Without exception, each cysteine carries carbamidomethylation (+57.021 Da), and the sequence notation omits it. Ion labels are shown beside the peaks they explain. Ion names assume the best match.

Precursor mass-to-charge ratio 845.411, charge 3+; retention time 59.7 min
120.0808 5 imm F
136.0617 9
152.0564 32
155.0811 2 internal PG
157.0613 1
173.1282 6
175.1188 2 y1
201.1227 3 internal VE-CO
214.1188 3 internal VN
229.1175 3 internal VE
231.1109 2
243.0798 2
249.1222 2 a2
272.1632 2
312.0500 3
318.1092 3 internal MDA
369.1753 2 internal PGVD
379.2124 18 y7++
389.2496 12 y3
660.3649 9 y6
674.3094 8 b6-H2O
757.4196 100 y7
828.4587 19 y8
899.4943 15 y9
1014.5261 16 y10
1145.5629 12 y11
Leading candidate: EFSSQLAGQVNVEMDAAPGVDLTR
Posterior probability: 0.90
Modified residues: none | Monoisotopic mass: 2533.2119 Da | Bonds covered: 8 of 23 | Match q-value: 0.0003 | Protein: Keratin, type I cytoskeletal 15 (KRT15, P19012) | Position in protein: 250-273

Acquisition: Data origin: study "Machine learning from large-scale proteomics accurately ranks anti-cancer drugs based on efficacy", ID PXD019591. Species of origin: Homo sapiens. Sample conditions: material: cancer cell line. Cleaved with trypsin. What were the spectra measured on? Q Exactive Plus.